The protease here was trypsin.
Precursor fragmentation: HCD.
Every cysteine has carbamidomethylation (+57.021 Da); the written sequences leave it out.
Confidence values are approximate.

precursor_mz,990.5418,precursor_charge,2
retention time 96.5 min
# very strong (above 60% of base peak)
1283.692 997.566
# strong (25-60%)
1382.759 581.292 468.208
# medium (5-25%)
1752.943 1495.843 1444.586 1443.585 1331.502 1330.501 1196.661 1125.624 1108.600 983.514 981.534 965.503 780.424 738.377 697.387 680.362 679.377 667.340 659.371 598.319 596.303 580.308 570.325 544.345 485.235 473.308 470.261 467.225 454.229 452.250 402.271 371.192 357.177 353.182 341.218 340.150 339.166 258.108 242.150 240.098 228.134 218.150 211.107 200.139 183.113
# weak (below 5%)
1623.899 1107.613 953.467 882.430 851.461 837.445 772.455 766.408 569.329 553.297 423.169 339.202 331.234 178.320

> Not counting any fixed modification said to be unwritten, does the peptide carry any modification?
No.

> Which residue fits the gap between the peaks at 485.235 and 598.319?
The match is leucine or isoleucine (L/I): gap 113.084, residue mass 113.084.

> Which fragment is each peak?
[(200.139, "a2"), (211.107, "b2-NH3"), (218.150, "y2"), (228.134, "b2"), (240.098, "int(EQ-H2O)"), (242.150, "int(QL)"), (258.108, "int(EQ)"), (331.234, "y3"), (339.166, "b3-H2O"), (339.202, "int(PQI)"), (340.150, "b3-NH3"), (341.218, "int(QLV)"), (353.182, "int(EQL-H2O)"), (357.177, "b3"), (371.192, "int(EQL)"), (402.271, "y4"), (454.229, "int(PQID)"), (467.225, "b4-H2O"), (468.208, "b4-NH3"), (470.261, "int(VEQL)"), (473.308, "y5"), (485.235, "b4"), (544.345, "y6"), (570.325, "a5"), (580.308, "b5-H2O"), (581.292, "b5-NH3"), (596.303, "int(PQIDAA)"), (598.319, "b5"), (659.371, "y7"), (679.377, "b6-H2O"), (680.362, "b6-NH3"), (697.387, "b6"), (766.408, "b7-H2O"), (772.455, "y8"), (837.445, "b8-H2O"), (965.503, "b9-H2O"), (981.534, "parent-H2O++"), (983.514, "b9"), (997.566, "y10"), (1107.613, "y11-H2O"), (1108.600, "y11-NH3"), (1125.624, "y11"), (1196.661, "y12"), (1283.692, "y13"), (1382.759, "y14"), (1495.843, "y15"), (1623.899, "y16"), (1752.943, "y17")]

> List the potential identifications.
QVEQLVSAQPQIDAAALAK, probability 0.99

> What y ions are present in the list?
y2, y3, y4, y5, y6, y7, y8, y10, y11, y12, y13, y14, y15, y16 and y17.